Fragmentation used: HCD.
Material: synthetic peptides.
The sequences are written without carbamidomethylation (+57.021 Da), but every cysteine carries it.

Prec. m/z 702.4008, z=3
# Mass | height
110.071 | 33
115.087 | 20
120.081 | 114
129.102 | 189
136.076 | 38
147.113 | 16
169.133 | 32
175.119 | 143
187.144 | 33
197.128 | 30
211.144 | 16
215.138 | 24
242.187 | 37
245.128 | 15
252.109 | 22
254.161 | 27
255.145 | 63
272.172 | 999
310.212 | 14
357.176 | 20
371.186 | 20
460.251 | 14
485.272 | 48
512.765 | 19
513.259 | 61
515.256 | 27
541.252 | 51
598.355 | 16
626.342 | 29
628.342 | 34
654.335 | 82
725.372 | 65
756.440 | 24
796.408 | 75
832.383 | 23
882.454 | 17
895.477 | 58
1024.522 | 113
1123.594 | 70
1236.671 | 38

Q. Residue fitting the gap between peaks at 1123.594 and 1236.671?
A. The two peaks differ by 113.077; this matches leucine or isoleucine (L/I), residue mass 113.084.

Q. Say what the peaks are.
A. 175.119 = y1 +R, 272.172 = y2 +P, 515.256 = y5 +GAD, 628.342 = y6 +L, 756.440 = y7 +K, 541.252 = b6, 654.335 = b7 +L, 725.372 = b8 +A, 796.408 = b9 +A, 895.477 = b10 +V, 1024.522 = b11 +E, 512.765 = b11(2+), 1123.594 = b12 +V, 1236.671 = b13 +L, 254.161 = y2-H2O, 255.145 = y2-NH3, 115.087 = a2, 513.259 = a6, 626.342 = a7, 242.187 = int(LK), 252.109 = int(GGH), 357.176 = int(LGAD), 110.071 = imm H, 120.081 = imm F

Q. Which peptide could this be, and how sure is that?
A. AAFGGHLAAVEVLLKLGADPR
Confidence in the match: 99%

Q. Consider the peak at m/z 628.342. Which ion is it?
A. Ion y6 is the peak at m/z 628.342: the last 6 residues (LGADPR), charge 1+.

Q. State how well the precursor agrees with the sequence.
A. The m/z calculates to 702.4004, so the error is +0.6 ppm.

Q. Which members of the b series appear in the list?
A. b6, b7, b8, b9, b10, b11, b12 and b13.